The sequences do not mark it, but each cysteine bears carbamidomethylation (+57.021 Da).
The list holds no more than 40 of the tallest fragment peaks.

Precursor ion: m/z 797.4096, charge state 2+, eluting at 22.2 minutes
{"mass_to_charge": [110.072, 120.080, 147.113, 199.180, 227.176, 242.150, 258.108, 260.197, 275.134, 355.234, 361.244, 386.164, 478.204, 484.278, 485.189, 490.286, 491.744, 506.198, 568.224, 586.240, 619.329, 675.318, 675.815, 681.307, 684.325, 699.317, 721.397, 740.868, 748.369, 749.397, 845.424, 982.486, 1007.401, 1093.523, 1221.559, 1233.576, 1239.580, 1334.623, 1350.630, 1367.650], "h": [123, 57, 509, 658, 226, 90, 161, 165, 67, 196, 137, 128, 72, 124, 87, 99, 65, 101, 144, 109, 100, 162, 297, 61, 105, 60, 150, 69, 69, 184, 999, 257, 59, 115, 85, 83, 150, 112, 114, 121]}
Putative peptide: LIQEQHPEEETIK
ID confidence: 99%
Other contenders: none
PTMs: none | Chemical formula: C69H112N18O25 | Monoisotopic mass: 1592.8046 Da | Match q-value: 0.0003 | Order not shown by the fragments: none
Ions assigned:
- y7, 845.424
- a2, 199.180
- y1, 147.113
- y11-NH3++, 675.815
- y8, 982.486
- b2, 227.176
- b3, 355.234
- b6, 749.397
- y2, 260.197
- y11-H2O++, 675.318
- internal QE, 258.108
- a6, 721.397
- y10, 1239.580
- y3, 361.244
- internal QEQ, 386.164
- b4, 484.278
- immonium H, 110.072
- y11, 1367.650
- y9-NH3, 1093.523
- y11-NH3, 1350.630
- b11, 1334.623
- internal PEEET, 586.240
- y11++, 684.325
- y5, 619.329
- y4, 490.286
- internal IQ, 242.150
- internal PEEE, 485.189
- b10, 1233.576
- y12++, 740.868
- y6, 748.369
- y8++, 491.744
- internal PEEETI, 699.317

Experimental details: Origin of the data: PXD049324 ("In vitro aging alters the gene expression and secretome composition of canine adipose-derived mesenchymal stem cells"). Source species: Canis lupus familiaris. Sample conditions: strain: adipose-derived mesenchymal stem cells; material: secretome (conditioned culture medium); health: healthy donor; medium: serum-free DMEM low glucose, 48 h; extract: TCA/deoxycholate protein precipitation, trypsin digest. The digestion used trypsin. Acquisition was done on Q Exactive Plus.